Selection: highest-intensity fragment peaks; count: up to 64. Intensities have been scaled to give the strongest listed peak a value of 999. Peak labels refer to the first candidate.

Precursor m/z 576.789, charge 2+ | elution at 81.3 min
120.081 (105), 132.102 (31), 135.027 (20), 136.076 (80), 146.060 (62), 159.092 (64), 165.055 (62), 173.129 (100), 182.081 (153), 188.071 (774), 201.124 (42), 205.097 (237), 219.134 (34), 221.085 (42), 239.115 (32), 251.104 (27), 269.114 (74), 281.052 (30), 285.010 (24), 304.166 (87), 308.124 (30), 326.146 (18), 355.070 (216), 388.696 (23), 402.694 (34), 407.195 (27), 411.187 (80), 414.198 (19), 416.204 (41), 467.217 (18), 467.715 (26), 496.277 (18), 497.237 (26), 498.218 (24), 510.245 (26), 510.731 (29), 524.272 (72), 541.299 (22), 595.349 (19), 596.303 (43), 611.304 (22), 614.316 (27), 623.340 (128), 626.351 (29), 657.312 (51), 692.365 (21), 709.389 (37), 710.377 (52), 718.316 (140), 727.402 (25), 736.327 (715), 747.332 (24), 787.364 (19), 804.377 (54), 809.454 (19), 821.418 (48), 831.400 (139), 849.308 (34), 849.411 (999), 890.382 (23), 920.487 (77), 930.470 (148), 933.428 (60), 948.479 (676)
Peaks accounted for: Imm-W (159.092) | y1 (205.097) | b2 (239.115) | y2 (304.166) | b3 (326.146) | internal PPTD (411.187) | b8-H2O 2+ (416.204) | internal PPTDL (524.272) | internal PPTDLV (623.340) | b7-H2O (718.316) | b7 (736.327) | a8 (821.418) | b8-H2O (831.400) | b8 (849.411) | a9 (920.487) | b9-H2O (930.470) | b9 (948.479)
Sequence: THSPPTDLVW
ID confidence: 99%
Elemental formula: C53H77N13O16
Theoretical neutral mass: 1151.5611 Da
Share of listed intensity explained: 57%
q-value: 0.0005
Protein: Prelamin-A/C (LMNA, P02545)
Protein's organism: Homo sapiens
Precursor neutral mass: 1151.563 Da

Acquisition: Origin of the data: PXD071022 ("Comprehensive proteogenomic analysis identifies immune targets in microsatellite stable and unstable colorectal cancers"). Sample: Homo sapiens. Conditions of this sample: material: primary tumor tissue (colon); clinical group: colorectal adenocarcinoma; extract: HLA class I peptides (W6/32 immunoprecipitation). Measurement was carried out with no protease digestion. The measurements were made on Orbitrap Ascend.